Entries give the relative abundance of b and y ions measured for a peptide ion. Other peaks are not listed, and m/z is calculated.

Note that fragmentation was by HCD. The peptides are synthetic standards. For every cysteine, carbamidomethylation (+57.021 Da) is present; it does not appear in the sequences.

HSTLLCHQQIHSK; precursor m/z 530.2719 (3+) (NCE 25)
(147.113,5%) [y1]
(225.098,26%) [b2]
(234.145,32%) [y2]
(371.204,15%) [y3]
(425.205,16%) [b7++]
(439.230,27%) [b4]
(439.236,27%) [y7++]
(484.288,9%) [y4]
(489.235,24%) [b8++]
(519.251,14%) [y8++]
(552.314,11%) [b5]
(553.264,20%) [b9++]
(575.793,5%) [y9++]
(609.806,21%) [b10++]
(612.346,17%) [y5]
(678.336,36%) [b11++]
(682.859,62%) [y11++]
(712.345,16%) [b6]
(721.852,19%) [b12++]
(726.375,100%) [y12++]
(740.405,18%) [y6]
(849.404,4%) [b7]
(877.464,11%) [y7]
(1037.495,4%) [y8]

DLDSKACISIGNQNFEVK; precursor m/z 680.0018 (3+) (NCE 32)
(147.113,23%) [y1]
(229.118,32%) [b2]
(246.181,16%) [y2]
(344.145,8%) [b3]
(375.224,9%) [y3]
(395.674,3%) [b7++]
(431.177,3%) [b4]
(439.722,2%) [y7++]
(495.732,2%) [b9++]
(522.292,14%) [y4]
(524.775,2%) [y9++]
(559.272,2%) [b5]
(630.309,9%) [b6]
(636.335,18%) [y5]
(701.835,3%) [b13++]
(764.394,11%) [y6]
(790.340,33%) [b7]
(847.930,7%) [y15++]
(878.437,21%) [y7]
(903.424,14%) [b8]
(905.444,18%) [y16++]
(935.458,100%) [y8]
(990.456,15%) [b9]
(1048.542,21%) [y9]
(1103.540,2%) [b10]
(1135.574,18%) [y10]

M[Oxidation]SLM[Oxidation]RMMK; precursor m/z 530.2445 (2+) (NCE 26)
(147.113,100%) [y1]
(235.075,93%) [b2]
(278.153,38%) [y2]
(348.159,38%) [b3]
(391.672,62%) [b6++]
(413.211,18%) [y6++]
(456.727,13%) [y7++]
(712.330,77%) [y5]
(782.336,22%) [b6]
(825.414,42%) [y6]
(912.446,37%) [y7]
(913.376,88%) [b7]